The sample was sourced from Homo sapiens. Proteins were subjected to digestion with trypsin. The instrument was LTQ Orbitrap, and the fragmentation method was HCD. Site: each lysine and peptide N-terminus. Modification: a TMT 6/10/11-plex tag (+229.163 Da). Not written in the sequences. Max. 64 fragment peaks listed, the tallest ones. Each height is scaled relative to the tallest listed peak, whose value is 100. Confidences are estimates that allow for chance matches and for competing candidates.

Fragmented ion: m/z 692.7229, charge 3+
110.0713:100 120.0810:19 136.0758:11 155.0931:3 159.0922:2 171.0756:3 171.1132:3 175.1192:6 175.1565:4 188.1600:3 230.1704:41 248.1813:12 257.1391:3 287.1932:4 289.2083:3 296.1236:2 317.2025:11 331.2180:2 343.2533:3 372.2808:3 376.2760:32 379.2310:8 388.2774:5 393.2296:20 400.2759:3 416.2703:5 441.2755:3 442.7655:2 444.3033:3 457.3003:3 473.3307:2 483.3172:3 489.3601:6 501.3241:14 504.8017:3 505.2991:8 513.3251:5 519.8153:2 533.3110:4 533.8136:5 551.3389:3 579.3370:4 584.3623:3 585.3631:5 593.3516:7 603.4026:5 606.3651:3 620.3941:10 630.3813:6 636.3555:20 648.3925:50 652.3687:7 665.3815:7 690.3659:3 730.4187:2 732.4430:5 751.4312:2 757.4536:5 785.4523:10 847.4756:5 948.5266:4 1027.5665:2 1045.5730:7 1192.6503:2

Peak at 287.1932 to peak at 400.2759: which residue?
gap=113.0827; residue=leucine or isoleucine (L/I); residue mass=113.0841

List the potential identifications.
GLTFHVFPTDENIK
Confidence: firm, 99%
Not ruled out: none in contention

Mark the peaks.
y1 (376.2760), y2 (489.3601), y3 (603.4026), y4 (732.4430), y5 (847.4756), y6 (948.5266), y7 (1045.5730), y8 (1192.6503), b1 (287.1932), b2 (400.2759), b3 (501.3241), b4 (648.3925), b5 (785.4523), b5 2+ (393.2296), b6 2+ (442.7655), y7-H2O (1027.5665), b3-H2O (483.3172), b4-H2O (630.3813), a2 (372.2808), a3 (473.3307), a4 (620.3941), a5 (757.4536), imm. H (110.0713), imm. F (120.0810), intact tag (230.1704)

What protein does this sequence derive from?
THAP domain-containing protein 6 (THAP6, Q8TBB0), residues 22 to 35.

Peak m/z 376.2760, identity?
mz=376.2760; ion=y1; description=the last residue (K), charge 1+

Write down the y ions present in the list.
y1, y2, y3, y4, y5, y6, y7 and y8.